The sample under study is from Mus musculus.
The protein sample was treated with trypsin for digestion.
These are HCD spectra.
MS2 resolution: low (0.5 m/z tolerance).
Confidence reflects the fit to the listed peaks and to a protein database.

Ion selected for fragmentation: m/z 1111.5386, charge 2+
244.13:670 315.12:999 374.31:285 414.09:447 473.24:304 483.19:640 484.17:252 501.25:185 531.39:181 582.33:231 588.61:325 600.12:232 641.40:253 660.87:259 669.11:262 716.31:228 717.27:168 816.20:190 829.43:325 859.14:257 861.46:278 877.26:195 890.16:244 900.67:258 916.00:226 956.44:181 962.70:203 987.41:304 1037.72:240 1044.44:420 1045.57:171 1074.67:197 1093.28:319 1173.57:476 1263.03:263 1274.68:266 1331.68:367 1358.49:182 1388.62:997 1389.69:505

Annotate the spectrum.
374.31 (y(3)) | 473.24 (y(4)) | 716.31 (y(6)) | 829.43 (y(7)) | 900.67 (y(8)) | 987.41 (y(9)) | 1044.44 (y(10)) | 1173.57 (y(11)) | 1274.68 (y(12)) | 1331.68 (y(13)) | 1388.62 (y(14)) | 861.46 (y(17)^2+) | 244.13 (b(2)) | 315.12 (b(3)) | 414.09 (b(4)) | 501.25 (b(5)) | 600.12 (b(6)) | 483.19 (b(5)-H2O) | 582.33 (b(6)-H2O) | 816.20 (b(8)-H2O) | 1045.57 (y(10) isotope) | 1389.69 (y(14) isotope)

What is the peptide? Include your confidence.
{"DQAVSVSFGGTEGSALQDVAQR": 0.99}

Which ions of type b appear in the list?
b2, b3, b4, b5 and b6.